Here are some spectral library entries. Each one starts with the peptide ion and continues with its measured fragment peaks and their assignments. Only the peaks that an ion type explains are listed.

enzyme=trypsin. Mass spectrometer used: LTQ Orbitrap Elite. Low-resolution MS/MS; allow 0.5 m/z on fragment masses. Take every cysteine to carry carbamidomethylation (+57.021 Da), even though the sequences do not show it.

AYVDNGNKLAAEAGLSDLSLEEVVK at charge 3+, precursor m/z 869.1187
mz=474.5 I=32 ion=y4
mz=545.3 I=17 ion=b5-H2O
mz=716.5 I=77 ion=y6
mz=717.6 I=22 ion=y6 13C
mz=744.7 I=40 ion=b15 2+
mz=803.7 I=31 ion=y7
mz=902.2 I=52 ion=b18 2+
mz=1002.4 I=19 ion=b20 2+
mz=1031.8 I=31 ion=y9
mz=1117.7 I=26 ion=b11
mz=1118.8 I=45 ion=y10
mz=1137.0 I=21 ion=y22 2+
mz=1181.0 I=66 ion=b23 2+
mz=1230.5 I=100 ion=b24 2+
mz=1231.8 I=17 ion=y11
mz=1246.8 I=22 ion=b12
mz=1289.0 I=20 ion=y12
ID confidence: very strong, 99%

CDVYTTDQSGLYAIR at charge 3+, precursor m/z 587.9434
mz=288.1 I=19 ion=y2
mz=359.2 I=49 ion=y3
mz=375.2 I=11 ion=b3
mz=454.5 I=18 ion=y8 2+
mz=511.7 I=20 ion=y9 2+
mz=522.2 I=100 ion=y4
mz=535.7 I=66 ion=b9 2+
mz=538.2 I=20 ion=b4
mz=620.9 I=27 ion=b11 2+
mz=635.4 I=30 ion=y5
mz=692.4 I=66 ion=y6
mz=702.1 I=52 ion=b12 2+
mz=737.8 I=18 ion=b13 2+
mz=740.3 I=30 ion=b6
mz=779.5 I=43 ion=y7
mz=780.4 I=17 ion=y7 13C
mz=794.2 I=44 ion=b14 2+
ID confidence: very strong, 99%

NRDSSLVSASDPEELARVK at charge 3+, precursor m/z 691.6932
mz=471.3 I=100 ion=y8 2+
mz=473.6 I=14 ion=y4
mz=560.4 I=8 ion=b5
mz=610.5 I=21 ion=b17 3+
mz=656.4 I=16 ion=b6-NH3
mz=673.6 I=63 ion=b6
mz=715.6 I=8 ion=y6
mz=772.6 I=20 ion=b7
mz=773.6 I=12 ion=b7 13C
mz=859.6 I=6 ion=b8
mz=941.8 I=27 ion=y8
mz=942.8 I=19 ion=y8 13C
mz=1017.7 I=5 ion=b10
mz=1056.7 I=5 ion=y9
mz=1132.7 I=29 ion=b11
mz=1133.6 I=23 ion=b11 13C
mz=1143.7 I=9 ion=y10
mz=1302.0 I=6 ion=y12
ID confidence: very strong, 99%